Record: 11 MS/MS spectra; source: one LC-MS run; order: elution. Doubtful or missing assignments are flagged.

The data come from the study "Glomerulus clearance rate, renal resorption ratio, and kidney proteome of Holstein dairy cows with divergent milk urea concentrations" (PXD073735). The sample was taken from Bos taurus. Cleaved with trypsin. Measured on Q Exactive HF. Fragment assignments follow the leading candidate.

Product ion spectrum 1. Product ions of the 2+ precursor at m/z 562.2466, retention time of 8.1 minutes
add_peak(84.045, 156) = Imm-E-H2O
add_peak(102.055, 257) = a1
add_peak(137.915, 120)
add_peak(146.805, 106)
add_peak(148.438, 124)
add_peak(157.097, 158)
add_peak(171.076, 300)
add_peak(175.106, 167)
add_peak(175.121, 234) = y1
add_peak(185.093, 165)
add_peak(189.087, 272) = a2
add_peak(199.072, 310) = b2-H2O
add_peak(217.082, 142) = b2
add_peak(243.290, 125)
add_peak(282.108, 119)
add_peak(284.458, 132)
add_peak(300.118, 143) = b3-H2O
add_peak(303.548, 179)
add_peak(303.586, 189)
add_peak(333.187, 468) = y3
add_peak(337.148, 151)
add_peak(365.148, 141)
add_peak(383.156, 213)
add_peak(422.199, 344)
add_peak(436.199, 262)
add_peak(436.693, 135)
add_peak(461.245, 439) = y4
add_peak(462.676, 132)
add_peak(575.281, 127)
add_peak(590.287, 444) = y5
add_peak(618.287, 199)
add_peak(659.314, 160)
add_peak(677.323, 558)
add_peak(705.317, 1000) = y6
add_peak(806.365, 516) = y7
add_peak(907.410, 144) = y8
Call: ESTTS(fo)EQSAR, probability 0.70; ESTT(fo)SEQSAR, probability 0.15
Precursor neutral mass: 1122.479 Da

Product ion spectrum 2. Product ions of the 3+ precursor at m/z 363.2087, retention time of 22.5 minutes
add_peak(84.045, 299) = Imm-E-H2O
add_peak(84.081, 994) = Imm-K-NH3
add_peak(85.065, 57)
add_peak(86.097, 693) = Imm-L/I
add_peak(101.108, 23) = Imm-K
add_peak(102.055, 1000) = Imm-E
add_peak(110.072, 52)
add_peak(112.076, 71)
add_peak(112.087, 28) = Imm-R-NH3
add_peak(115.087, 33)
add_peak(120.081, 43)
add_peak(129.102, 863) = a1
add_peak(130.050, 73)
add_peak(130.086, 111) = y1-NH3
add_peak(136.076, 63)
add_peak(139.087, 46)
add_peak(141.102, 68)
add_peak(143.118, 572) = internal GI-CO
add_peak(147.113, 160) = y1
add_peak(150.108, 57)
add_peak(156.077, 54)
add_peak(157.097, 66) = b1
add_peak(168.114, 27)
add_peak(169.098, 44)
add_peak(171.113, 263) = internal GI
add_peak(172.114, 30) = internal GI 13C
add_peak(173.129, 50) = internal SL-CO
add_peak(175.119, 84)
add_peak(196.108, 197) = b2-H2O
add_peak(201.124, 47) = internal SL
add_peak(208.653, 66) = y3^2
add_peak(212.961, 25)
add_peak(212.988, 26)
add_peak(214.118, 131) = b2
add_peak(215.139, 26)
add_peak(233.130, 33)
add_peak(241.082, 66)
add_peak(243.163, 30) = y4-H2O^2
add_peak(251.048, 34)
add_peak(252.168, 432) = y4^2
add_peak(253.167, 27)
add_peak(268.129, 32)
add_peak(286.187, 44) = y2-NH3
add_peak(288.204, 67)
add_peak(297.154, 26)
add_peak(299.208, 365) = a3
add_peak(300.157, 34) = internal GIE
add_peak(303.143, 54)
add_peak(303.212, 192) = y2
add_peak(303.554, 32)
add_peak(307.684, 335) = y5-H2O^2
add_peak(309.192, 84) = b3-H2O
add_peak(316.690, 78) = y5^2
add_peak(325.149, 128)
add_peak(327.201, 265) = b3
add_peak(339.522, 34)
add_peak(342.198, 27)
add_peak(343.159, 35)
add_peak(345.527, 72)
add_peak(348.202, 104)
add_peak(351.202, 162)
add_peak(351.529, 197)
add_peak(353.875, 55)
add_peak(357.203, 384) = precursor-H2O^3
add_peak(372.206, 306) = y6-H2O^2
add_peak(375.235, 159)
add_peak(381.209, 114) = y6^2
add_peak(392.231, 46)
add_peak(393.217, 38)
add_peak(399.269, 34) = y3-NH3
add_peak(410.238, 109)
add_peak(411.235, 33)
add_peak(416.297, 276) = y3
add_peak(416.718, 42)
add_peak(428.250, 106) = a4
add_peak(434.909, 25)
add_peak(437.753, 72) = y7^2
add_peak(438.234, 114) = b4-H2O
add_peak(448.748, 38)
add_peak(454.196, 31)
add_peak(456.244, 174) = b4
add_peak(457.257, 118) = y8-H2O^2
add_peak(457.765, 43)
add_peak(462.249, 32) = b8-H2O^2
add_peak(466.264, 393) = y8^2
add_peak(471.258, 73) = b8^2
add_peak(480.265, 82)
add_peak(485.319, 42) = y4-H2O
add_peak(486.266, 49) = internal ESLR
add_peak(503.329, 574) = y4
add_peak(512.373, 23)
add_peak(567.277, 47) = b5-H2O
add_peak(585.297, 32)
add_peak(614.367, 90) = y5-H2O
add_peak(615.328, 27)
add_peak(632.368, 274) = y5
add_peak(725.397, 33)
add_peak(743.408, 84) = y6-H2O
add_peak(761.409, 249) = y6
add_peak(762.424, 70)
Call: (fo)-KGIEESLRK, probability 0.90
Formula: C46H82N14O16
Monoisotopic mass: 1086.6033 Da
Precursor neutral mass: 1086.604 Da

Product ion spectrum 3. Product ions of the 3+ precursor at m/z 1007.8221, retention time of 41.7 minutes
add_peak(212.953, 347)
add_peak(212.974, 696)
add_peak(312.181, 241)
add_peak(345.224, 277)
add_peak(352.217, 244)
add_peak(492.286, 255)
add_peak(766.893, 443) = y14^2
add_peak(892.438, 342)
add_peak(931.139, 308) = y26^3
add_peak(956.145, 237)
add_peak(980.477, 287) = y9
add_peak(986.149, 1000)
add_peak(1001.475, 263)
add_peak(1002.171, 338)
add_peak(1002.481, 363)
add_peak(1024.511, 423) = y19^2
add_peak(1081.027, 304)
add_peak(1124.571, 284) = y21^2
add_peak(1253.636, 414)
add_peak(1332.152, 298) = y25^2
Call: DDKGTEQSITVAQ(deam)DEGIRPNTTM(ox)EGLAK, probability 0.25; DDKGTEQSITVAQDEGIRPNTTM(ox)EGLAK as its M+1 isotope, probability 0.20; DDKGTEQSITVAQDEGIRPN(deam)TTM(ox)EGLAK, probability 0.05; anything else, probability 0.50
Precursor neutral mass: 3020.444 Da

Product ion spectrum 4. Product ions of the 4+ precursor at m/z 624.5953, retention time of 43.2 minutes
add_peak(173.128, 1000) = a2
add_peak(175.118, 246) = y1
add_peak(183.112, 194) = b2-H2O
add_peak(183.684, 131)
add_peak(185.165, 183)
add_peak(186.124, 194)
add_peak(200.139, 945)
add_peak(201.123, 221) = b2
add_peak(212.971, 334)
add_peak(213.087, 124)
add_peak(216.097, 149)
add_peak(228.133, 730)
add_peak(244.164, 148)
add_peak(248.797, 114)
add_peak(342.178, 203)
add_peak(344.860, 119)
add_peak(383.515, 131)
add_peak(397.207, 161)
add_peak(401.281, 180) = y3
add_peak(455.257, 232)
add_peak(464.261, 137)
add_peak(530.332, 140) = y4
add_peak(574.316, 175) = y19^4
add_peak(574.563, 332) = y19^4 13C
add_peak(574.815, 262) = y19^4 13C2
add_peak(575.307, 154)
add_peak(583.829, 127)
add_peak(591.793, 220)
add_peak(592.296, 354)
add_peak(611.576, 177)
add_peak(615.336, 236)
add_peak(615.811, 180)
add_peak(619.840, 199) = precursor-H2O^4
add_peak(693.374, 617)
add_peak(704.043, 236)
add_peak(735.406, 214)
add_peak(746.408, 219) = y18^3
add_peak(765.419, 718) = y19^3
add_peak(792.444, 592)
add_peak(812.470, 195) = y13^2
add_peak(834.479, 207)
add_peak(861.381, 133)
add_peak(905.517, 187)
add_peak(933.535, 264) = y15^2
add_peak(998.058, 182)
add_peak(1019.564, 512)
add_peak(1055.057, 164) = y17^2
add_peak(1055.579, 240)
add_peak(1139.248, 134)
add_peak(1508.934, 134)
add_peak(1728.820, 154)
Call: SLGKDQEIVRPLEKENQELLR as its M+1 isotope, probability 0.85; anything else, probability 0.15
Formula: C107H184N32O36
Monoisotopic mass: 2493.3551 Da
Precursor neutral mass: 2494.352 Da (M+1 peak)

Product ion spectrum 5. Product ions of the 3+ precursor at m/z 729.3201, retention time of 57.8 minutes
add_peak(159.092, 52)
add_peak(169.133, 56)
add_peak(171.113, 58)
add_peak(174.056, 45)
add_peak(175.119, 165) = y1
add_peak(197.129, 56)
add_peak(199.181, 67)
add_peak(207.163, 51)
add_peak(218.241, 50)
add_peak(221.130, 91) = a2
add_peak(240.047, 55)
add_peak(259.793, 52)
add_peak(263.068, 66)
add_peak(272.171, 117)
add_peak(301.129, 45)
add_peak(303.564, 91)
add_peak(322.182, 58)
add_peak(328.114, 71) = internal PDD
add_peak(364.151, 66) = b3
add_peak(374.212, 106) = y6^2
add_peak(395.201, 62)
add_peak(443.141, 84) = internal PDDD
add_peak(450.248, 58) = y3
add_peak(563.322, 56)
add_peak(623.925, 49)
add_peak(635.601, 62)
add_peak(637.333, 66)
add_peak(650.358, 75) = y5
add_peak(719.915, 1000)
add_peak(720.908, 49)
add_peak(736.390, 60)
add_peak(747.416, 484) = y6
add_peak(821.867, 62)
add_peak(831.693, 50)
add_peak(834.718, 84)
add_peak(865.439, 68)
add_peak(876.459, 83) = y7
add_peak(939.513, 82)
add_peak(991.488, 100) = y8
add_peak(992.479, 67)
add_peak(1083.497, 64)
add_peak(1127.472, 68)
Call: FTDAPDDDVAM(ox)DEPSLQFR as its M+1 isotope, probability 0.98
Formula: C93H137N23O36S
Monoisotopic mass: 2183.9317 Da
Precursor neutral mass: 2184.938 Da (M+1 peak)

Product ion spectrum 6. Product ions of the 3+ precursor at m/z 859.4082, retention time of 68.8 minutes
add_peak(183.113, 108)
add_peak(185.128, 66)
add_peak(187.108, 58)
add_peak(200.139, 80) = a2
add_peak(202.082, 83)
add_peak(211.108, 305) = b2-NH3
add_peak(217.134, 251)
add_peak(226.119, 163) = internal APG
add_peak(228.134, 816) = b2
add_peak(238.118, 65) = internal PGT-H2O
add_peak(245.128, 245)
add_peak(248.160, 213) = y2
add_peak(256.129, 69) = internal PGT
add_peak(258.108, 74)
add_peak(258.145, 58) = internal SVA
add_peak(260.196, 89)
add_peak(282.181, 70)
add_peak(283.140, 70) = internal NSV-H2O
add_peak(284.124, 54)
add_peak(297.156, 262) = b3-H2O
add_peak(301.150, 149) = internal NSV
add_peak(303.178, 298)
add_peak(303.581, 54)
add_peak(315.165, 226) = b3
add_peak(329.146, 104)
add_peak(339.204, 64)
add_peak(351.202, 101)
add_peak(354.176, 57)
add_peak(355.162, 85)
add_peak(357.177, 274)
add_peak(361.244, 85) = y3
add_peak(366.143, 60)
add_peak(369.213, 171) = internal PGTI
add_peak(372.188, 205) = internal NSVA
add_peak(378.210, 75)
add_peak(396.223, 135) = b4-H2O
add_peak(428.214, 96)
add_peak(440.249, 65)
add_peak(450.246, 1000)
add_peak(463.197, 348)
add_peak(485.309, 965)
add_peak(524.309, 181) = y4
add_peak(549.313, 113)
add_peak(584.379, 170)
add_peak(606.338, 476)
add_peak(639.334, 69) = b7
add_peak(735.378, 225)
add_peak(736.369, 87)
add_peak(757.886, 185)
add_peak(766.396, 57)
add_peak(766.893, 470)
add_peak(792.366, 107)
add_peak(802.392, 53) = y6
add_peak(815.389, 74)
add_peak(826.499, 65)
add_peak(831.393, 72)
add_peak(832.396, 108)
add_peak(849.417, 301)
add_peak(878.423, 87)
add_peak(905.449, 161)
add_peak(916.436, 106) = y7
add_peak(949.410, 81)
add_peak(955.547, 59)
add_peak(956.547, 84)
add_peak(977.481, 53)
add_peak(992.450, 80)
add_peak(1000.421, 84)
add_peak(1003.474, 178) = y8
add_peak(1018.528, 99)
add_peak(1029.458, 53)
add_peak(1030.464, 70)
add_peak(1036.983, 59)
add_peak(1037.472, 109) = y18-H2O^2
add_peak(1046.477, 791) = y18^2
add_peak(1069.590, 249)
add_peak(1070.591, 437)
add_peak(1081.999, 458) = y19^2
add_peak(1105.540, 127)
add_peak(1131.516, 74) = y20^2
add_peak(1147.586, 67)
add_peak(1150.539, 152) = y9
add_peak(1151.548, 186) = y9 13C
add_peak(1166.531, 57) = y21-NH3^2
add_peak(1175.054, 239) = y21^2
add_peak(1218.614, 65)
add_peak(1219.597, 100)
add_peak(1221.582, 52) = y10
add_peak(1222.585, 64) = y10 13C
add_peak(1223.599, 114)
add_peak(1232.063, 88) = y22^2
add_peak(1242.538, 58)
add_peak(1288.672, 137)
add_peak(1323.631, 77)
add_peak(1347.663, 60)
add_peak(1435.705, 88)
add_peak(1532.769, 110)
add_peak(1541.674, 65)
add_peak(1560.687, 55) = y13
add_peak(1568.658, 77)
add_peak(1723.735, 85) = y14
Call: INSVAPGTIYSETAFSNYDYLTK, carrying a sodium ion in place of a proton (+21.982 Da) at an undetermined site, probability 0.90
Precursor neutral mass: 2575.203 Da

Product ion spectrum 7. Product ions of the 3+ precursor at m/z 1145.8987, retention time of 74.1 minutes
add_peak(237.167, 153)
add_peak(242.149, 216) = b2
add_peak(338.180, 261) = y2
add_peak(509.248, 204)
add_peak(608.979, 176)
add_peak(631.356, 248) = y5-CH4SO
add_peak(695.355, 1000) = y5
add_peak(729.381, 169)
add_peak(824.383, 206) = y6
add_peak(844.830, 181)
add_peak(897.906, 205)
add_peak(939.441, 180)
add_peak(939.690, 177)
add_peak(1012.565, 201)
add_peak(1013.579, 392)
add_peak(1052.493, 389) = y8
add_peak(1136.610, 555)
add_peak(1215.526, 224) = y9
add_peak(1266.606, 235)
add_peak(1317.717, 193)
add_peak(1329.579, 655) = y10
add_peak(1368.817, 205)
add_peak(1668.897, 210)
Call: LQGTLAADKNEILFSEFNINYNNEPLM(ox)YR as its M+2 isotope, probability 0.85; anything else, probability 0.15
Formula: C153H233N39O49S
Monoisotopic mass: 3432.6660 Da
Precursor neutral mass: 3434.674 Da (M+2 peak)

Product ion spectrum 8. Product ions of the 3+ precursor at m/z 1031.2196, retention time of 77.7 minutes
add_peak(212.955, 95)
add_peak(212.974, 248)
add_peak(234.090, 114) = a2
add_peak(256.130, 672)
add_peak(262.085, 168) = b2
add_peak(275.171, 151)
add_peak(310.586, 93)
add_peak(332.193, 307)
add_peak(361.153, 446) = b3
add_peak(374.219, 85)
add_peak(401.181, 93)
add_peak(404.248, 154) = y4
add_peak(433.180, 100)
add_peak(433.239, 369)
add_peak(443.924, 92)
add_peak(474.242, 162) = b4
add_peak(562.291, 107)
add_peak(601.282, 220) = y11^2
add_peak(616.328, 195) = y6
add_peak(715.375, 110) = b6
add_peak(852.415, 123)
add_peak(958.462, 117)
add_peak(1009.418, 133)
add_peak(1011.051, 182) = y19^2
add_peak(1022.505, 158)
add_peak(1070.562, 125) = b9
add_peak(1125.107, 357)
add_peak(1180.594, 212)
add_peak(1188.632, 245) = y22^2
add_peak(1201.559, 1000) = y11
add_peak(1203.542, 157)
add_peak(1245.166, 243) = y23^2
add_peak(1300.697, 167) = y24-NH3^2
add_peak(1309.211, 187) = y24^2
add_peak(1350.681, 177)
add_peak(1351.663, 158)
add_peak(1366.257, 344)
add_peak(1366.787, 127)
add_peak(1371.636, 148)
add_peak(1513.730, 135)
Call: SC(pam)VLQLQNLGLRPLLAVPTEEEPDSAVK as its M+1 isotope, probability 0.85; anything else, probability 0.15
Formula: C135H228N36O44S
Monoisotopic mass: 3089.6431 Da
Precursor neutral mass: 3090.637 Da (M+1 peak)

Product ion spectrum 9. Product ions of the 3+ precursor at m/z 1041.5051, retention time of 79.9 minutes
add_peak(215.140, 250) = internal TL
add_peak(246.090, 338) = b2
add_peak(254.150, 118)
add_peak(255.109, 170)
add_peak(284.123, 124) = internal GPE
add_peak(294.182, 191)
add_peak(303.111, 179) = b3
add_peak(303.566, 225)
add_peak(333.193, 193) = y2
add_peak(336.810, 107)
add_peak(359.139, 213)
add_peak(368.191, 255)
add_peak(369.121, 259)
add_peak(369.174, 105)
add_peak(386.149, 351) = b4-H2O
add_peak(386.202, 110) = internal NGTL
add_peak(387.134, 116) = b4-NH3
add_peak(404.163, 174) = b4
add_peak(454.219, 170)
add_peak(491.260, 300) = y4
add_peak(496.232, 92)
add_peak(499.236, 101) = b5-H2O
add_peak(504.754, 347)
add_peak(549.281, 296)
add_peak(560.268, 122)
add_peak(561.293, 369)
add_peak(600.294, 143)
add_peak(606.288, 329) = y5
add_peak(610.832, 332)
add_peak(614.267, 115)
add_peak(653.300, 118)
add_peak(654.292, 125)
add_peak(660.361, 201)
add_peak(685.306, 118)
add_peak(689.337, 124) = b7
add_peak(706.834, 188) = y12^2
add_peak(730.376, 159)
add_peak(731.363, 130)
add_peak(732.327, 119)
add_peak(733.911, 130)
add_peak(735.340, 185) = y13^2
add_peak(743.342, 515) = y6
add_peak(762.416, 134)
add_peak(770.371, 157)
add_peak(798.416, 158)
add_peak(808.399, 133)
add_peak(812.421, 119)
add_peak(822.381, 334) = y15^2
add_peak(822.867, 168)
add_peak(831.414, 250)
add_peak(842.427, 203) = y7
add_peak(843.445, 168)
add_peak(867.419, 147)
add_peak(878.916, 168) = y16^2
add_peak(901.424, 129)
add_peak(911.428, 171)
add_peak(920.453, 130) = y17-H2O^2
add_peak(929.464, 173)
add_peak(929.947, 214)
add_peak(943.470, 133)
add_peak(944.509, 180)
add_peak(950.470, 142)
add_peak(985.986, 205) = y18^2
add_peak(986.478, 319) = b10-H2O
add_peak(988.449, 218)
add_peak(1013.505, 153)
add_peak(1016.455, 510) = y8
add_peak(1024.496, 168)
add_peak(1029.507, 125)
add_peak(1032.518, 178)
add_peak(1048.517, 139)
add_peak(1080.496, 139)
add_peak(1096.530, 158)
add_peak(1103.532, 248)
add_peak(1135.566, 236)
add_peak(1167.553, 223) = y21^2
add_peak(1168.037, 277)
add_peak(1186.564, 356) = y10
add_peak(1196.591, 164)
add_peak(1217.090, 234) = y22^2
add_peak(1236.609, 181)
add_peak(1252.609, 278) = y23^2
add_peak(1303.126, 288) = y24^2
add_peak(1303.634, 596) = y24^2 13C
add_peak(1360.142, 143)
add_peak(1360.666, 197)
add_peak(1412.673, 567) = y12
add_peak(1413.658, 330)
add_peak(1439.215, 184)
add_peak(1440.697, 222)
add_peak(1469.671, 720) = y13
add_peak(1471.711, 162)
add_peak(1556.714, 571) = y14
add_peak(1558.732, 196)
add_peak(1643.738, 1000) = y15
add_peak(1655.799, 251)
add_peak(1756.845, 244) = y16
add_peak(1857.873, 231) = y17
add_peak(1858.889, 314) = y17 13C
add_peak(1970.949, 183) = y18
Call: MNGTLTAVESFLTISSGPEGLC(pam)VHDGTWK as its M+1 isotope, probability 0.99
Formula: C136H213N35O45S2
Monoisotopic mass: 3120.4896 Da
Precursor neutral mass: 3121.493 Da (M+1 peak)

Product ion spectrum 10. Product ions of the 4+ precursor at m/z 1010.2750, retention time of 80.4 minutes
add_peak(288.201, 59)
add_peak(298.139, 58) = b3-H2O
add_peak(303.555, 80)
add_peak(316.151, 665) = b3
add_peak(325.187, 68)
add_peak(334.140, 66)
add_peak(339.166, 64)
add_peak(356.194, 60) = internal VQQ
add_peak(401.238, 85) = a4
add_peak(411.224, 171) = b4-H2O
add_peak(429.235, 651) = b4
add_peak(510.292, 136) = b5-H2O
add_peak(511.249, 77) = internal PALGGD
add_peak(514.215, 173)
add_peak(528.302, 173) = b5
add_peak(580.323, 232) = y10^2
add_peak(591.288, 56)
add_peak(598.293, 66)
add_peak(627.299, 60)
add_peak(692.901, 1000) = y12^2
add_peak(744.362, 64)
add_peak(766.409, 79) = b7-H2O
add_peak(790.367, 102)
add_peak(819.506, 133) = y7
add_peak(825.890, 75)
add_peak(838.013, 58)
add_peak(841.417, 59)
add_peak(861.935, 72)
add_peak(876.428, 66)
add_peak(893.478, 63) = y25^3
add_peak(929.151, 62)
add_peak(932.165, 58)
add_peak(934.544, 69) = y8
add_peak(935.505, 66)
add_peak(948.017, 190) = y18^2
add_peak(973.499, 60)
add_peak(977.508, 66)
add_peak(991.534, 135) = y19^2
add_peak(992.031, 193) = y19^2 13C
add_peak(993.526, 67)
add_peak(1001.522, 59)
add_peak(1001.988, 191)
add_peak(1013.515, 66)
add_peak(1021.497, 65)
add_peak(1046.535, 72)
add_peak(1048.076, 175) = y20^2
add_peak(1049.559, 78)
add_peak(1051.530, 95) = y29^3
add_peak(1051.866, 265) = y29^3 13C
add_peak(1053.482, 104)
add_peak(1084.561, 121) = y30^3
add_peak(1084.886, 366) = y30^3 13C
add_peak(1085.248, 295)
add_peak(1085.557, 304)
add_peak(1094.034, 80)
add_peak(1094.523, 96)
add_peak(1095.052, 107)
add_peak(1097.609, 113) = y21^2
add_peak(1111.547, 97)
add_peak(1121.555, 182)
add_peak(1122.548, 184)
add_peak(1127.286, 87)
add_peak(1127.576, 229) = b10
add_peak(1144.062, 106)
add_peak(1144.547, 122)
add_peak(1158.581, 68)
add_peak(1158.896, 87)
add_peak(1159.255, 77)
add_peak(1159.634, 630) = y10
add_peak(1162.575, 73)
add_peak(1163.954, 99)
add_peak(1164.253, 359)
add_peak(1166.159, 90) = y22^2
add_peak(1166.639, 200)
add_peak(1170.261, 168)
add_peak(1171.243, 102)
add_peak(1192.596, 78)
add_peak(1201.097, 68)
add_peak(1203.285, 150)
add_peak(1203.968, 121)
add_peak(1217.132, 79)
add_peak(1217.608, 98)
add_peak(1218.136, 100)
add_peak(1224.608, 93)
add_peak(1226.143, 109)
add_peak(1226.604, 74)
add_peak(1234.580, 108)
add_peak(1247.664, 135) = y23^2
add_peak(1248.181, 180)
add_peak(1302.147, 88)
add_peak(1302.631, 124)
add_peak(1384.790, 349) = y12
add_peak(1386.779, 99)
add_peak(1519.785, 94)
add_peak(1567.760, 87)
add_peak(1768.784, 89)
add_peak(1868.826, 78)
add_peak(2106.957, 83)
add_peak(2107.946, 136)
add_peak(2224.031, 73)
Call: SVELVQQVDEDDAIYHVISPALGGDPKPQDFIILASR as its M+3 isotope, probability 0.90
Formula: C180H284N46O59
Monoisotopic mass: 4034.0637 Da
Precursor neutral mass: 4037.071 Da (M+3 peak)

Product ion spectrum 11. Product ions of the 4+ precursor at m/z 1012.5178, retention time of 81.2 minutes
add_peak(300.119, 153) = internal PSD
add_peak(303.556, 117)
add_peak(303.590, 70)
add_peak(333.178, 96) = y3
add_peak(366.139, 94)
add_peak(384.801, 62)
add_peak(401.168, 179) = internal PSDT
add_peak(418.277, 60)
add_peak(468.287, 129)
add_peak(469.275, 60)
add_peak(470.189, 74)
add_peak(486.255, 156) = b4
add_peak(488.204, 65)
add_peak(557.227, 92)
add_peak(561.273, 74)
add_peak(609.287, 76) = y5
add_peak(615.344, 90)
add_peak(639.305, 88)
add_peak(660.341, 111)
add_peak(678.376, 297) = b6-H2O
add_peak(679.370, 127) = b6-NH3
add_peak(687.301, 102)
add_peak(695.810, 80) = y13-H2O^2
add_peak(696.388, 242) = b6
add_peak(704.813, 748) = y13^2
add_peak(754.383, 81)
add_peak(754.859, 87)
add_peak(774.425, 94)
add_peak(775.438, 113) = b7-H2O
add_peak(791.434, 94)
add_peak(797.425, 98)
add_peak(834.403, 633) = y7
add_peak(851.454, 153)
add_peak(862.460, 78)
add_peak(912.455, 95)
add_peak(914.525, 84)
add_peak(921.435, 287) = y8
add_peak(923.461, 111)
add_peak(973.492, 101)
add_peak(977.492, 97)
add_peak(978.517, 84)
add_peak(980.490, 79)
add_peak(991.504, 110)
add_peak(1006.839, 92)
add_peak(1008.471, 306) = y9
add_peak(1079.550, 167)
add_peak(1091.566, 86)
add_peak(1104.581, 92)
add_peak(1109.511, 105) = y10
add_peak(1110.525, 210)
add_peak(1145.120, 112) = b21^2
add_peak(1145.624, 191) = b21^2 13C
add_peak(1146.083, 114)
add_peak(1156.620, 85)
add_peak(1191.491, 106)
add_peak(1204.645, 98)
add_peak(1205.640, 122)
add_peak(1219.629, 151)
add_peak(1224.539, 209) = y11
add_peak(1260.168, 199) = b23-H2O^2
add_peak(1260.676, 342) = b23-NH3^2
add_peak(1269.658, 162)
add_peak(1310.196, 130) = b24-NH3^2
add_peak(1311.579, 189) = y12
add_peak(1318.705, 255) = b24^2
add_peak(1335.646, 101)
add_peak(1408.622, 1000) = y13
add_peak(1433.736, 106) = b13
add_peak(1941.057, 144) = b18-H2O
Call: EVKEPLPPLSEDVLLDALSKDFTVPSDTSSPQFEDAK as its M+3 isotope, probability 0.90
Formula: C180H283N41O64
Monoisotopic mass: 4043.0151 Da
Precursor neutral mass: 4046.042 Da (M+3 peak)